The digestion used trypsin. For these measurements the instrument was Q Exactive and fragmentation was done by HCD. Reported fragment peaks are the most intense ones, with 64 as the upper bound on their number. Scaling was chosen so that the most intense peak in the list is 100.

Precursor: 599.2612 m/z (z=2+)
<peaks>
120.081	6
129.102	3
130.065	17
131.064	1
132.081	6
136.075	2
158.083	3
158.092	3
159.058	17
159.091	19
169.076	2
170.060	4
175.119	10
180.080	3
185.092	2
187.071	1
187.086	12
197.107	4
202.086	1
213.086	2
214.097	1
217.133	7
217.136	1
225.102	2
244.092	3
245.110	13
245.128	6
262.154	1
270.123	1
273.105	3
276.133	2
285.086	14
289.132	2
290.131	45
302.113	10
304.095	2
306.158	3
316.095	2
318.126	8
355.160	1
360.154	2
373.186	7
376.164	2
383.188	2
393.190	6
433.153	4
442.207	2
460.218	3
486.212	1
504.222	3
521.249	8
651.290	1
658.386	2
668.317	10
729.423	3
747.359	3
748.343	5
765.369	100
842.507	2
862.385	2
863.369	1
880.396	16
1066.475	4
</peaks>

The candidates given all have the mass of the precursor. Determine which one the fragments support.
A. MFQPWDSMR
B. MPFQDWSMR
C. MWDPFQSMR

Selected: C, MWDPFQSMR.

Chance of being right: 99%
Matched peaks:
imm(F)	120.08
y1-NH3	158.09
imm(W)	159.09
y1	175.12
internal-DP-CO	185.09
internal-DP	213.09
internal-PF-CO	217.13
internal-PF	245.13
internal-FQ	276.13
y2-NH3	289.13
a2	290.13
internal-WD	302.11
y2	306.16
b2	318.13
internal-DPF	360.15
internal-PFQ	373.19
y3-NH3	376.16
y6++	383.19
y3	393.19
b3	433.15
internal-PFQS	460.22
y4-NH3	504.22
y4	521.25
y5-NH3	651.29
y5	668.32
y6-H2O	747.36
y6-NH3	748.34
y6	765.37
y7-H2O	862.39
y7-NH3	863.37
y7	880.40
y8	1066.48